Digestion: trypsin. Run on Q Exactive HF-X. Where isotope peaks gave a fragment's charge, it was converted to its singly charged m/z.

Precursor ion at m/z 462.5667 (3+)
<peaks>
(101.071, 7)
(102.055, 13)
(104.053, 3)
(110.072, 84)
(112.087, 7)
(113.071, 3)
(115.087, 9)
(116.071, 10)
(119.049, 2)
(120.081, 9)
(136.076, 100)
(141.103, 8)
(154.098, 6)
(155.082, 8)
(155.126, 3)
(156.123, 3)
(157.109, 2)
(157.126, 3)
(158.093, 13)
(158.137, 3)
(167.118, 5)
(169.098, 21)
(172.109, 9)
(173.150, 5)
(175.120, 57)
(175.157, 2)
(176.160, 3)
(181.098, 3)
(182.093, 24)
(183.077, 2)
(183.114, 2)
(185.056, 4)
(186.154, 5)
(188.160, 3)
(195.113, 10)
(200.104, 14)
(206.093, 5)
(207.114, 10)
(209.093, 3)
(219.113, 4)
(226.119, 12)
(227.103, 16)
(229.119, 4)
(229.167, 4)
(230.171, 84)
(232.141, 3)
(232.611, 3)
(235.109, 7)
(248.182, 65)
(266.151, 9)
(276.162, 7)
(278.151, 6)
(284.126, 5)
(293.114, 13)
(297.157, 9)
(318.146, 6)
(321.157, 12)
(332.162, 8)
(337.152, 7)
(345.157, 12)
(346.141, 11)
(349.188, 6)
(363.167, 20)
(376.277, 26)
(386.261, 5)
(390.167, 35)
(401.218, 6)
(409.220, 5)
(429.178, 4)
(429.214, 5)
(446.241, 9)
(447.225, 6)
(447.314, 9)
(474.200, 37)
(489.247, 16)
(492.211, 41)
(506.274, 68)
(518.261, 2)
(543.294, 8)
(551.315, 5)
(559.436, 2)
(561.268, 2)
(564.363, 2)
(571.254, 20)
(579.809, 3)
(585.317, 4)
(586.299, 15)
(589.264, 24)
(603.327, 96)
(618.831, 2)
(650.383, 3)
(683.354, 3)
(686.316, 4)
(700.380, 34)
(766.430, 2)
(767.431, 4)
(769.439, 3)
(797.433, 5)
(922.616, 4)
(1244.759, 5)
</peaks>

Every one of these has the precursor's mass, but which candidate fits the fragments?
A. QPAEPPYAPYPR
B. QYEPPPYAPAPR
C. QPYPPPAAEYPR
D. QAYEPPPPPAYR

Candidate D, QAYEPPPPPAYR. Matched b and y ions stand at 4 for A, 2 for B, 2 for C and 11 for D.

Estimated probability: 0.99
What each peak is:
ion	m/z
y1 +R	175.120
y3 +AY	409.220
y4 +P	506.274
y5 +P	603.327
y6 +P	700.380
y7 +P	797.433
b2 +QA	200.104
b3 +Y	363.167
b4 +E	492.211
b5 +P	589.264
b6 +P	686.316
y1-18	157.109
y1-17	158.093
y2-17	321.157
y4-17	489.247
y5-17	586.299
y6-17	683.354
b2-18	182.093
b2-17	183.077
b3-18	345.157
b3-17	346.141
b4-18	474.200
b5-18	571.254
a1	101.071
a2	172.109
a5	561.268
int. PA-28	141.103
int. PP-28	167.118
int. PA	169.098
int. PP	195.113
int. AY-28	207.114
int. EP-18	209.093
int. EP	227.103
int. AY	235.109
int. PPA	266.151
int. YE	293.114
int. PAY	332.162
int. YEP	390.167
int. PPAY	429.214
imm. E	102.055
imm. R-17	112.087
imm. Y	136.076